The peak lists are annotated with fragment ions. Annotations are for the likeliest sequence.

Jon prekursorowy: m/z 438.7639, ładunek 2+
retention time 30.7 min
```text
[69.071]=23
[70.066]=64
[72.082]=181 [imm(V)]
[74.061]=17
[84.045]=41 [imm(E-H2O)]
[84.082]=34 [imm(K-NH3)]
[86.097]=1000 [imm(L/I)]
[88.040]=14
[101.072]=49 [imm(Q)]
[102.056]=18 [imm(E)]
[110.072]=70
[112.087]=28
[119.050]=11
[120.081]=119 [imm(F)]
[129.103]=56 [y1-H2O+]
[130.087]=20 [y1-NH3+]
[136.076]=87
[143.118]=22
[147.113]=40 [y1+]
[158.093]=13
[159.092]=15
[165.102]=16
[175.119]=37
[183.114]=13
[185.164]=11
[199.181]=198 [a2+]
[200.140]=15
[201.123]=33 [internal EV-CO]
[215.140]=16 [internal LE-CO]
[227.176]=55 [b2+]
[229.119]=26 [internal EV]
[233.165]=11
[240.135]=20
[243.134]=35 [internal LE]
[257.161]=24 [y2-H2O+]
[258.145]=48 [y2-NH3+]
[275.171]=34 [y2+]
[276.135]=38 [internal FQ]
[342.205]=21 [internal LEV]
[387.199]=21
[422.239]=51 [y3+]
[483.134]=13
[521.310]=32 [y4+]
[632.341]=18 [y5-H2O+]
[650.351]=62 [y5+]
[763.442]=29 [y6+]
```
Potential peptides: {"ILEVFQK": 0.99}
Modified residues: none
Molecular formula: C42H69N9O11
Calculated mass: 875.5117 Da
Precursor error: +1.8 ppm
Explained intensity: 81%
Bonds covered: 6 of 6
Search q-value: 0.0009
Protein match: FAT atypical cadherin 1 (Fat1, A0A1L1SQU7)
Species: Mus musculus
Order taken from the database: none

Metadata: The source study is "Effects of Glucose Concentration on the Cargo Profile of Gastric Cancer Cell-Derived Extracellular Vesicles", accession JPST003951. The sample is from Mus musculus. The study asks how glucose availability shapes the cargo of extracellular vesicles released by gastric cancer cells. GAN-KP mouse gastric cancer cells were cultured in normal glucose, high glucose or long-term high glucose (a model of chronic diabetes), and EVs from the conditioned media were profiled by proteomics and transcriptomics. Sample conditions: strain: GAN-KP gastric cancer cells; material: extracellular vesicles from conditioned medium. Cleavage enzyme: trypsin. The instrument was Q Exactive.